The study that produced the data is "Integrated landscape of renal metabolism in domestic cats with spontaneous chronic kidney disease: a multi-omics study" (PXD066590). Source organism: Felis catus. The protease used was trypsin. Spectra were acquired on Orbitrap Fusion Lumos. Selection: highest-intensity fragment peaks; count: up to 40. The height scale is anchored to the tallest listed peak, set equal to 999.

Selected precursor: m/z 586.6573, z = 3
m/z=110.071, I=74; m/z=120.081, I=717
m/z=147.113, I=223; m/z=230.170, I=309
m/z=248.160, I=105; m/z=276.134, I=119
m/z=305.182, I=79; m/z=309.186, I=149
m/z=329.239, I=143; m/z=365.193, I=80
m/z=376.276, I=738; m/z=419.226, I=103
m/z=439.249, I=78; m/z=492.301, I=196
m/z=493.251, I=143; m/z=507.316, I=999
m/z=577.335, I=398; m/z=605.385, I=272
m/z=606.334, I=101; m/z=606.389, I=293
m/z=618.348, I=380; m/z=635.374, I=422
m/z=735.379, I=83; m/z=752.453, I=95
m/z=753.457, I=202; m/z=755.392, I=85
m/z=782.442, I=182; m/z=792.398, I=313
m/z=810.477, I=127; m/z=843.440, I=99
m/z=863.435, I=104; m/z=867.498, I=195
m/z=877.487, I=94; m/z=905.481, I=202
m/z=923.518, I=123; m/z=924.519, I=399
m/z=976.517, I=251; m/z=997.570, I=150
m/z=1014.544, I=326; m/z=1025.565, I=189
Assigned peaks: 376.276 (y1) | 507.316 (y2) | 635.374 (y3) | 782.442 (y4) | 365.193 (b3) | 493.251 (b4) | 606.334 (b5) | 735.379 (b6) | 792.398 (b7) | 905.481 (b8) | 976.517 (b9) | 618.348 (y3-NH3) | 877.487 (a8) | 276.134 (int. FQ) | 110.071 (immonium H) | 120.081 (immonium F) | 230.170 (cleaved tag)
Interpretation: LNHQLEGLAFQMK[TMT6plex]
Assignment confidence: high
Mods: a TMT 6/10/11-plex tag on K13
Molecular formula: C76[13C]4H129N20[15N]O21S
Calculated monoisotopic mass: 1756.9497 Da
Share of listed intensity explained: 56%
Bonds covered: 10 of 12
Protein's organism: Felis catus
Neutral mass: 1756.950 Da